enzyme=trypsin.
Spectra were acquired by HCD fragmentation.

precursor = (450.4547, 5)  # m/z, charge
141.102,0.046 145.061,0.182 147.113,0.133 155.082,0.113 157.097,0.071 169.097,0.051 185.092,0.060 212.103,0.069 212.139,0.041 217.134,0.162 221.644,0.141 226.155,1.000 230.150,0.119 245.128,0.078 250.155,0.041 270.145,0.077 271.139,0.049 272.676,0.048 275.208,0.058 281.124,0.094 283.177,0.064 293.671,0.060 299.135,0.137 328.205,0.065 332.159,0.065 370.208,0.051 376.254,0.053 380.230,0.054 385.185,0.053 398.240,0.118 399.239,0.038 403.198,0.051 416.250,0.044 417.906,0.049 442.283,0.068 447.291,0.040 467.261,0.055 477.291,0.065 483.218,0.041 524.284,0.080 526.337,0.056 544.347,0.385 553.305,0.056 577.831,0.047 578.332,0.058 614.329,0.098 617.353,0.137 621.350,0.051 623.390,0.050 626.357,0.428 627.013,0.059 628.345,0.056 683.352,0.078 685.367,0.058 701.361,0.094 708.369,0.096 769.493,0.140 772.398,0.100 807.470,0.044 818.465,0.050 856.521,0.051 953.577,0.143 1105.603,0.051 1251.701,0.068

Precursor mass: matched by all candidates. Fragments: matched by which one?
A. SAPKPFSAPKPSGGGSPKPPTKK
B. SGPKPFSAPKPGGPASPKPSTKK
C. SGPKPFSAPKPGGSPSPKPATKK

Candidate C. How many b and y ions match? 5 for A, 15 for B and 21 for C.

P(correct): 0.99
Peak labels:
int(AP-CO): 141.102
b2: 145.061
y1: 147.113
int(GP): 155.082
int(SP-CO): 157.097
int(AP): 169.097
int(SP): 185.092
int(PGG): 212.103
int(TK-H2O): 212.139
int(PF-CO): 217.134
int(PK): 226.155
int(TK): 230.150
int(PF): 245.128
int(PAT): 270.145
y5++: 272.676
y2: 275.208
int(GPK): 283.177
int(PGGS): 299.135
int(PFS): 332.159
b4: 370.208
y3: 376.254
int(GPKP): 380.230
int(KPAT): 398.240
int(PFSA): 403.198
y13+++: 417.906
y4: 447.291
b5: 467.261
y9++: 477.291
int(PGGSPS): 483.218
int(PKPGGS): 524.284
y5-H2O: 526.337
y5: 544.347
y12++: 577.831
int(PSPKPA): 578.332
b6: 614.329
y13-H2O++: 617.353
int(PKPATK): 623.390
y13++: 626.357
y19+++: 627.013
int(PKPFSA): 628.345
b7-H2O: 683.352
b7: 701.361
y7: 769.493
b8: 772.398
y8: 856.521
y9: 953.577
y13: 1251.701